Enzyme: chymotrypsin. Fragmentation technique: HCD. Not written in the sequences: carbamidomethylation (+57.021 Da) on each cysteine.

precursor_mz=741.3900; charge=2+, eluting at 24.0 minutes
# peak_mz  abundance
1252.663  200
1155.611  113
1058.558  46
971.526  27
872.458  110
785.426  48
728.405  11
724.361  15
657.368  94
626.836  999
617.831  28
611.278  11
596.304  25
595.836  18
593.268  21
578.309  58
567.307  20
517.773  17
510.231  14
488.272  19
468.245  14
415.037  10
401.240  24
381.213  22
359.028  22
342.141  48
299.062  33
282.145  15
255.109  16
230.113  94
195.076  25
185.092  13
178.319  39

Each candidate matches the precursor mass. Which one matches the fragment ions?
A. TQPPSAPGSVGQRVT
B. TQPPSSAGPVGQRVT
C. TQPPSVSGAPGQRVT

It is C, TQPPSVSGAPGQRVT. Matched b and y ions by option: 7 for A, 7 for B and 11 for C.

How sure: 99%
Peaks accounted for: 626.836 = y(13)^2, 1252.663 = y(13), 1155.611 = y(12), 872.458 = y(9), 230.113 = b(2), 657.368 = y(6), 578.309 = y(12)^2, 785.426 = y(8), 1058.558 = y(11), 617.831 = y(13)-18^2, 971.526 = y(10), 381.213 = int. PPSV, 282.145 = int. PPS, 468.245 = int. PPSVS, 185.092 = int. PS, 728.405 = y(7)